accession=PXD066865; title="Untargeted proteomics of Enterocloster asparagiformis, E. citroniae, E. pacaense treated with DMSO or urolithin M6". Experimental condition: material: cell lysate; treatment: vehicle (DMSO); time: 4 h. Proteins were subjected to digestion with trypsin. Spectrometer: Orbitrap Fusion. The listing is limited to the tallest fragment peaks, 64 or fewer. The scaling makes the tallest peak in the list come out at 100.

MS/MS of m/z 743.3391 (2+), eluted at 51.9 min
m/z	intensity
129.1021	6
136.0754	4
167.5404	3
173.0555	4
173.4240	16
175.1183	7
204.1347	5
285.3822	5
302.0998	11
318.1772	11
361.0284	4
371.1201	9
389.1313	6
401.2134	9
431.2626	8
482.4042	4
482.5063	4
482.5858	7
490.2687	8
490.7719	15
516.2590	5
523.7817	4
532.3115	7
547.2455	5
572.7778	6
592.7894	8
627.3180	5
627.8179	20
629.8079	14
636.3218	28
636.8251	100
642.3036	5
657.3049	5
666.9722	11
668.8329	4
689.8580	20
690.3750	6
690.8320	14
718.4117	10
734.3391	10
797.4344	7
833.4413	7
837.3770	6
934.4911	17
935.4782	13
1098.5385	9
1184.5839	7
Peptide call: DGESYTDK(cm)TINGK, fair, 75%
Precursor neutral mass: 1484.664 Da
Fragment matches: y(1)-H2O (129.1021), imm(Y) (136.0754), b(2) (173.0555), y(2) (204.1347), b(3) (302.0998), y(3) (318.1772), b(4)-H2O (371.1201), b(4) (389.1313), y(4) (431.2626), y(5) (532.3115), y(10)++ (592.7894), y(6) (718.4117), parent-H2O++ (734.3391), y(7) (833.4413), y(8) (934.4911), y(10) (1184.5839)